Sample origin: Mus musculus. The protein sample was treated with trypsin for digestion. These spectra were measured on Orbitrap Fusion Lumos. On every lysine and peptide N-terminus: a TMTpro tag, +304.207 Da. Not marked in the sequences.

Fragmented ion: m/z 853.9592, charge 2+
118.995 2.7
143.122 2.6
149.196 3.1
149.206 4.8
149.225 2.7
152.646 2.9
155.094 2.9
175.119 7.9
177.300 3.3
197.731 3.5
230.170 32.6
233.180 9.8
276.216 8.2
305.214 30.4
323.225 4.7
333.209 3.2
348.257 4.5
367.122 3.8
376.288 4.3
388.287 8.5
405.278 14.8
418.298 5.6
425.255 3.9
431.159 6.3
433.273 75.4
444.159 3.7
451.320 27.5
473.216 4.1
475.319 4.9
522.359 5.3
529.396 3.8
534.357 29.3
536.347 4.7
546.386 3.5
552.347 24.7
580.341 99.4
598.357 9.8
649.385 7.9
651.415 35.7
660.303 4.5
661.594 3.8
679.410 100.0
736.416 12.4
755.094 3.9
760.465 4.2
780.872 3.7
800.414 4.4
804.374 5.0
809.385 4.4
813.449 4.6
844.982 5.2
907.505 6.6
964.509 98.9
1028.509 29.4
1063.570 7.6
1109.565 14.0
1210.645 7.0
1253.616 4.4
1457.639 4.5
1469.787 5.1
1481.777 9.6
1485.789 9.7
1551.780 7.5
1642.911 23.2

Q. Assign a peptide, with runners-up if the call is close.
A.
  QFVPMSDM[+15.9949]K: firm

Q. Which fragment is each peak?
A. 305.214 tag ion, 405.278 a1, 431.159 int PMSD, 433.273 b1, 451.320 y1, 534.357 y2-CH4SO, 552.347 a2, 580.341 b2, 598.357 y2, 649.385 y3-CH4SO, 651.415 a3, 679.410 b3, 736.416 y4-CH4SO, 800.414 y4, 907.505 b5, 964.509 y6-CH4SO, 1028.509 y6, 1109.565 b7, 1210.645 y8-CH4SO

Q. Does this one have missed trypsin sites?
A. It has none.

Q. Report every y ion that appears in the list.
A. y1, y2, y4 and y6.